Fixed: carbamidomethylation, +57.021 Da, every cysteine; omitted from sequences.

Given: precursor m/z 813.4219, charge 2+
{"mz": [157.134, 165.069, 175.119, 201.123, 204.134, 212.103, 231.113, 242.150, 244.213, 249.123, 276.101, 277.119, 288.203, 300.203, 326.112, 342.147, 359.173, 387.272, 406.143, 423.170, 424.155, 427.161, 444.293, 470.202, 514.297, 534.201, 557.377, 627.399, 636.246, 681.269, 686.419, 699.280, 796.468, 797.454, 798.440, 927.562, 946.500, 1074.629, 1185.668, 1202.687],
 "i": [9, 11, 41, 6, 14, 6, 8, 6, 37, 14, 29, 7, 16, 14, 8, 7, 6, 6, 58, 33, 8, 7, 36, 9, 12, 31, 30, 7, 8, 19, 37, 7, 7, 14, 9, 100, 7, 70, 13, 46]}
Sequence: EFM[+15.9949]QFIQELGVIR (0.99)
Formula: C74H116N18O21S; Theoretical neutral mass: 1624.8283 Da; Explained intensity: 77%; Observed mass: 1624.829 Da; Residues the ladder does not order: E1-F2, I6-Q7
Marked peaks:
- 175.119: y1
- 288.203: y2
- 387.272: y3
- 444.293: y4
- 557.377: y5
- 686.419: y6
- 927.562: y8
- 1074.629: y9
- 1202.687: y10
- 277.119: b2
- 424.155: b3
- 699.280: b5
- 796.468: y7-H2O
- 797.454: y7-NH3
- 1185.668: y10-NH3
- 406.143: b3-H2O
- 534.201: b4-H2O
- 681.269: b5-H2O
- 249.123: a2
- 242.150: internal IQ
- 276.101: internal M[+15.9949]Q
- 423.170: internal FM[+15.9949]Q

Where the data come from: organism=Entamoeba histolytica HM-1:IMSS. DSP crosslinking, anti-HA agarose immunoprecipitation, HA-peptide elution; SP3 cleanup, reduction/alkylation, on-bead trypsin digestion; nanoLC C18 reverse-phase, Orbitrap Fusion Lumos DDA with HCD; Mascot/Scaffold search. The sample: strain: HM-1:IMSS; material: trophozoites; genotype: empty vector (pEhEx-HA mock); treatment: DSP crosslinking; medium: BIS medium; extract: anti-HA co-immunoprecipitation eluate. The digestion used trypsin. These spectra were measured on Orbitrap Fusion Lumos.